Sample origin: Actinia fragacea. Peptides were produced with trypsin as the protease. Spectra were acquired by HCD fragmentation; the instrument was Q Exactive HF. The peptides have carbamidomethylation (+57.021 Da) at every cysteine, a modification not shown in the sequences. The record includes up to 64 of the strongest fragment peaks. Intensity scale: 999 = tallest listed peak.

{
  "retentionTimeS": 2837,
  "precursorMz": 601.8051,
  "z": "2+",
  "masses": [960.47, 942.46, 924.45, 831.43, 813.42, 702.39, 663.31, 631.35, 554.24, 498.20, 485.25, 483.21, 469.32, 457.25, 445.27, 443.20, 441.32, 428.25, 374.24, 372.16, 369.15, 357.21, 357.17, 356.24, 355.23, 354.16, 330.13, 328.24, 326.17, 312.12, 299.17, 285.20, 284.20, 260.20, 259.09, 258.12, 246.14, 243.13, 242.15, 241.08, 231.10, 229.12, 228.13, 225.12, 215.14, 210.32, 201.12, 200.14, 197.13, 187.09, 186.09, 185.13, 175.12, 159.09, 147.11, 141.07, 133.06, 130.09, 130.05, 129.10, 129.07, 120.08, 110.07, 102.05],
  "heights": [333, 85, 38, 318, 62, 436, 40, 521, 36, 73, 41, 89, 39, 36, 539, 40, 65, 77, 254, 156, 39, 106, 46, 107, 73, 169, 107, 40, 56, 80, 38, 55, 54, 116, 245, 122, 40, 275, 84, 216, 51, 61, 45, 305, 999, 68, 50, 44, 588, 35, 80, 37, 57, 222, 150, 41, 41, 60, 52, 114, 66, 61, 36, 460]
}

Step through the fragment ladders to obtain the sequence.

Precursor m/z 601.8051 at 2+ works out to 1201.596 Da neutral mass.

Take water plus a proton (19.018) as the start and read the y series from the C-terminus:
y1 147.11: +128.09 = K
y2 260.20: +113.09 = L/I
y3 374.24: +114.04 = N
y4 445.27: +71.03 = A
y5 631.35: +186.08 = W
y6 702.39: +71.04 = A
y7 831.43: +129.04 = E
y8 960.47: +129.04 = E
Gap between the last y ion and the whole peptide (MH+): 242.13 = possibly E + L/I, or K + N

Partial sequence: [242.13]EEAWANLK. L stands for leucine or isoleucine, which have the same mass.

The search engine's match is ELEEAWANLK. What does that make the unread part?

242.13 Da is EL, whose residues add up to 242.127.
Whole peptide: calculated 1201.598 Da, measured 1201.596.

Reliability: 99%
Peak labels: 102.05: a1+, 129.10: y1-H2O+, 130.09: y1-NH3+, 147.11: y1+, 159.09: W immonium, 186.09: internal-AN, 200.14: internal-NL-CO, 215.14: a2+, 225.12: b2-H2O+, 228.13: internal-NL, 231.10: internal-EE-CO, 241.08: internal-EE-H2O, 243.13: b2+, 258.12: internal-AW, 259.09: internal-EE, 260.20: y2+, 299.17: internal-ANL, 312.12: internal-EEA-H2O, 330.13: internal-EEA, 354.16: b3-H2O+, 357.21: y3-NH3+, 372.16: internal-WAN, 374.24: y3+, 428.25: y4-NH3+, 443.20: internal-AWAN, 445.27: y4+, 483.21: b4-H2O+, 485.25: internal-WANL, 554.24: b5-H2O+, 631.35: y5+, 702.39: y6+, 813.42: y7-H2O+, 831.43: y7+, 942.46: y8-H2O+, 960.47: y8+